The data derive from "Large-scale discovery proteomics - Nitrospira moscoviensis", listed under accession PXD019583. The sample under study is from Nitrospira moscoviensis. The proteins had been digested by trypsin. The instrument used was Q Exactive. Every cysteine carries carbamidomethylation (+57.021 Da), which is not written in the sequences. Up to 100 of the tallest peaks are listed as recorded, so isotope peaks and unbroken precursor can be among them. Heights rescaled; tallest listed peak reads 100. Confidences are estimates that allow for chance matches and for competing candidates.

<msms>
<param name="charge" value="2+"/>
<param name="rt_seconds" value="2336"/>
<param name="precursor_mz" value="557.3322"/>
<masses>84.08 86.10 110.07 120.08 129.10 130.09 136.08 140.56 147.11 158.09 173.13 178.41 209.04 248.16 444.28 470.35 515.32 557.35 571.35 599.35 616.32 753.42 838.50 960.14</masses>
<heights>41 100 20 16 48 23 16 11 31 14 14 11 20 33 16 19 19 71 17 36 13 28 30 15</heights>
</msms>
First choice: RDTLIPGLTK [0.90]
Mods: none | Error: -4.9 ppm | Share of listed intensity explained: 54% | Bond coverage: 4 of 9 | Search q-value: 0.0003 | Protein: Aminotransferase (dapL, A0A0K2G7A0) | Neutral mass: 1112.650 Da | Order not fixed by the main ion series: R1-I5, P6-G7
Peaks accounted for:
| m/z | ion |
|---|---|
| 84.08 | imm K-NH3 |
| 86.10 | imm L/I |
| 129.10 | y_1-H2O+ |
| 130.09 | y_1-NH3+ |
| 147.11 | y_1+ |
| 248.16 | y_2+ |
| 515.32 | y_5+ |
| 599.35 | b_5+ |
| 753.42 | b_7+ |